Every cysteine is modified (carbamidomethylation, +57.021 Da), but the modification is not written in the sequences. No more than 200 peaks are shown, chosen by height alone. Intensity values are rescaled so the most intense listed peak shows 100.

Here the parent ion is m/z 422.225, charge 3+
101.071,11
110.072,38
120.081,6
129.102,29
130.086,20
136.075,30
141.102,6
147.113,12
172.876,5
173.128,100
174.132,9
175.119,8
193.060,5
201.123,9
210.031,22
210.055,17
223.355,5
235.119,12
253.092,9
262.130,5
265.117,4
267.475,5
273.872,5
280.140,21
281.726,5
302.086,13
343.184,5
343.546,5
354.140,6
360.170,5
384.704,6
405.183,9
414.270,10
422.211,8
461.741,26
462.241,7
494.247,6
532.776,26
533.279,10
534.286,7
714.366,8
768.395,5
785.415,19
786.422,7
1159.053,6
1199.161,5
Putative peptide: TVAAHAEGNPGIK
Confidence in the match: 99%
Lower-ranked matches: nothing close
Calculated monoisotopic mass: 1263.6571 Da
Intensity explained: 58%
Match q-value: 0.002
From protein: Amidohydrolase (BSQ49_05870, A0A3S6QP13)
Position in protein: 214-226
Protein's organism: Liquorilactobacillus hordei
What each peak is: 147.113 = y1, 414.270 = y4, 785.415 = y8, 461.741 = y9^2+, 532.776 = y11^2+, 201.123 = b2, 129.102 = y1-H2O, 130.086 = y1-NH3, 768.395 = y8-NH3, 173.128 = a2, 280.140 = internal-AAH, 110.072 = imm(H), 174.132 = a2 M+1, 462.241 = y9^2+ M+1, 533.279 = y11^2+ M+1, 786.422 = y8 M+1

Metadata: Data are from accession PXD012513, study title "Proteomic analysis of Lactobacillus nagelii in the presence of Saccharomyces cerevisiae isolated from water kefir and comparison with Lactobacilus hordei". The sample: organism: Liquorilactobacillus hordei; strain: TMW 1.1822; material: whole culture cells; treatment: none (single culture); time: 10 hour; medium: water kefir medium. Cleaved with trypsin. Instrument: Q Exactive HF; fragmentation: HCD.